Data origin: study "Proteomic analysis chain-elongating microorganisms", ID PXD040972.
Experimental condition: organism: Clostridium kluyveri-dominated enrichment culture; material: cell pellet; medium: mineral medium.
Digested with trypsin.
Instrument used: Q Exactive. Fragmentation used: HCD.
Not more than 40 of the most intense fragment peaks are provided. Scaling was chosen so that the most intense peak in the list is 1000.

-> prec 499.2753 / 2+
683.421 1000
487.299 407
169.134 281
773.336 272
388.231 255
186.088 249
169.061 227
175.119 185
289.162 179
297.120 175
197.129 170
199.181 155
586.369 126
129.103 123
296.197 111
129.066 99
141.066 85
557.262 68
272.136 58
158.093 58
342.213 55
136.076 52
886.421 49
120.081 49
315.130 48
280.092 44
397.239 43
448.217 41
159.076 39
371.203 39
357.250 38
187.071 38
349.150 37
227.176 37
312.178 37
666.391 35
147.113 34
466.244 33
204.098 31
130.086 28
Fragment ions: 158.09 y1-NH3+ | 159.08 a2+ | 169.06 b2-H2O+ | 169.13 int(PV-CO) | 175.12 y1+ | 186.09 int(GQ) | 187.07 b2+ | 197.13 int(PV) | 272.14 y3-NH3+ | 289.16 y3+ | 296.20 int(PVV) | 297.12 b3-H2O+ | 315.13 b3+ | 342.21 y7++ | 371.20 y4-NH3+ | 388.23 y4+ | 487.30 y5+ | 586.37 y6+ | 666.39 y7-NH3+ | 683.42 y7+
Peptide candidates:
* EGQPVVVGGR (99%)
Formula: C42H72N14O14; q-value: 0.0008; Observed mass: 996.536 Da